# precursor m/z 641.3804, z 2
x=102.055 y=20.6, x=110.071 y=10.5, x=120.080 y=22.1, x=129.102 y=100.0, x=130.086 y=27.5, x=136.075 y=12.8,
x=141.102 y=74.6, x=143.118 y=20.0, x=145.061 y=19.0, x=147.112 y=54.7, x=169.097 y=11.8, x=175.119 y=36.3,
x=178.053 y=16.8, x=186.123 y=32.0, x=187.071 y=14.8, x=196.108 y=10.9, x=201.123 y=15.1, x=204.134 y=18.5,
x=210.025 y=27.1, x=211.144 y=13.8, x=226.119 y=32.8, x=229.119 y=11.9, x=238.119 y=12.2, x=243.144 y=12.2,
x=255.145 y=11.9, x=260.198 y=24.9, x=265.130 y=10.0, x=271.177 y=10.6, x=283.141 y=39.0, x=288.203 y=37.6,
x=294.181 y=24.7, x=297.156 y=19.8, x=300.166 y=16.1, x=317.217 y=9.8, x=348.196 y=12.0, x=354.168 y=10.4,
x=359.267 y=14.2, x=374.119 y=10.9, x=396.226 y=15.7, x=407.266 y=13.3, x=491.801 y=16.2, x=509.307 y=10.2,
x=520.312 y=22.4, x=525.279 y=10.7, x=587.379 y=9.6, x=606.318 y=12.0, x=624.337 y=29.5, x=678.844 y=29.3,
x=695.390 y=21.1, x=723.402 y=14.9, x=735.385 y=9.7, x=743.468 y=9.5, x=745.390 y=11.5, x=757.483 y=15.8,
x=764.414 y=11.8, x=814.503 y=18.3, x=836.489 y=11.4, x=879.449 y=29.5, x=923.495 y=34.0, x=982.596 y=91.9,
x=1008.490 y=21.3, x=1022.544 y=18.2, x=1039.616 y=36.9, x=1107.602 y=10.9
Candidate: [+57.0215]-KNPQAVLDVLK [0.50] / K[+57.0215]NPQAVLDVLK [0.35]
Localization is not certain.
Annotation (first sequence):
ion	m/z
y1-H2O	129.102
y1-NH3	130.086
y1	147.112
b1	186.123
y2	260.198
b2-NH3	283.141
internal PQA	297.156
b2	300.166
b6^2	348.196
y3	359.267
b7-NH3^2	396.226
y9^2	491.801
internal PQAVL	509.307
b4	525.279
y5	587.379
internal PQAVLD	624.337
b6	695.390
y7	757.483
b8	923.495
y9	982.596

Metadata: The biological material was derived from Mus musculus. Recorded for this sample: material: keratinocytes; genotype: Cre-inducible TurboID-MAP3K1 transgenic. The digest was prepared with trypsin. Fragmentation by HCD; spectra measured on Orbitrap Eclipse.